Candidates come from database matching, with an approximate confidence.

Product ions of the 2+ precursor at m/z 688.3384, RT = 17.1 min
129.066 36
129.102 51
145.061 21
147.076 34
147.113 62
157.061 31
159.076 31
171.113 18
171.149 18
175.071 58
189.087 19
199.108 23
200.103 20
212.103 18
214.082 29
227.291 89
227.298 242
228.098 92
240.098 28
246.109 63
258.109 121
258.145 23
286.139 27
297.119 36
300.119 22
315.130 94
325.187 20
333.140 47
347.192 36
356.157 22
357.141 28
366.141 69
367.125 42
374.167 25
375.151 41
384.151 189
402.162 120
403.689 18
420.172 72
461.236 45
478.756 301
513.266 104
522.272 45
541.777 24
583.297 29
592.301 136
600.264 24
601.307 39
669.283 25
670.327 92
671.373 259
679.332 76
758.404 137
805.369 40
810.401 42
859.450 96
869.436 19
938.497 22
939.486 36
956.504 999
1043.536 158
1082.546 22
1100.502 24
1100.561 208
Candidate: SSTGSPTSPLNAEK (0.99)
PTMs: none
Calculated monoisotopic mass: 1374.6627 Da
Intensity explained: 75%
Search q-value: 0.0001
Stretches of unproven order: P9-L10, A12-E13
Peak assignments: 129.10 is y1-H2O, 145.06 is internal-GS, 147.08 is a2, 147.11 is y1, 157.06 is b2-H2O, 159.08 is internal-TG, 171.11 is internal-PT-CO, 175.07 is b2, 189.09 is internal-ST, 199.11 is internal-PT, 228.10 is internal-STG-H2O, 246.11 is internal-STG, 258.11 is b3-H2O, 258.15 is y2-H2O, 286.14 is internal-SPT, 315.13 is b4-H2O, 325.19 is internal-PLN, 333.14 is b4, 347.19 is y3, 402.16 is b5-H2O, 420.17 is b5, 461.24 is y4, 478.76 is y9^2+, 513.27 is y10-H2O^2+, 522.27 is y10^2+, 541.78 is y11-H2O^2+, 592.30 is y12-H2O^2+, 600.26 is b7-H2O, 601.31 is y12^2+, 671.37 is y6, 679.33 is precursor-H2O^2+, 758.40 is y7, 859.45 is y8, 938.50 is y9-H2O, 939.49 is y9-NH3, 956.50 is y9, 1043.54 is y10, 1082.55 is y11-H2O, 1100.56 is y11

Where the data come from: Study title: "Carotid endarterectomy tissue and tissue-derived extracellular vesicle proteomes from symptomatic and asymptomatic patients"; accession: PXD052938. Species: Homo sapiens. Digest: trypsin. The measurements used Orbitrap Exploris 480 as the mass spectrometer and HCD for fragmentation.